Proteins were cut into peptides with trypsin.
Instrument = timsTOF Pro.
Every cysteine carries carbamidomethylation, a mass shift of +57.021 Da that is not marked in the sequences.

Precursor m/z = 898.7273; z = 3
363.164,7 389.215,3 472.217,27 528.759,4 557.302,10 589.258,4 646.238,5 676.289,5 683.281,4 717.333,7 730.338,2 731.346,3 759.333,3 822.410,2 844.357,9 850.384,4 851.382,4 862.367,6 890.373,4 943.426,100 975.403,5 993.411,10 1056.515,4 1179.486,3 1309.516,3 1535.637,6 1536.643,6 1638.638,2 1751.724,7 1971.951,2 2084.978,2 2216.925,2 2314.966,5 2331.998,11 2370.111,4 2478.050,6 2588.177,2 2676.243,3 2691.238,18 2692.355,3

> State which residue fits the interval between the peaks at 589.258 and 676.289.
The spacing of 87.031 matches serine (S), whose residue mass is 87.032.

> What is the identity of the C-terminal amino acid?
K (lysine).

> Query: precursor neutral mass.
A neutral mass of 2693.160 Da follows from (m/z − 1.00728) × 3.

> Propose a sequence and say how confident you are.
SQFPESWMWEDTNLPECPAQNK
Probability correct: 99%

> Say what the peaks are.
363.164 [b3], 389.215 [y3], 472.217 [y8++], 528.759 [y9++], 557.302 [y5], 589.258 [b5], 676.289 [b6], 683.281 [int. PECPAQ], 717.333 [y6], 844.357 [b7-H2O], 851.382 [y14++], 862.367 [b7], 943.426 [y8], 975.403 [b8-H2O], 993.411 [b8], 1056.515 [y9], 1179.486 [b9], 1638.638 [b13], 1751.724 [b14], 2216.925 [b18-H2O], 2314.966 [y19-NH3], 2331.998 [y19]

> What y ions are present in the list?
y3, y5, y6, y8, y9, y14 and y19.

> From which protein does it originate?
Complement C3 (c3, P98093, Oncorhynchus mykiss), residues 742 to 763 (shared; other genes: 1).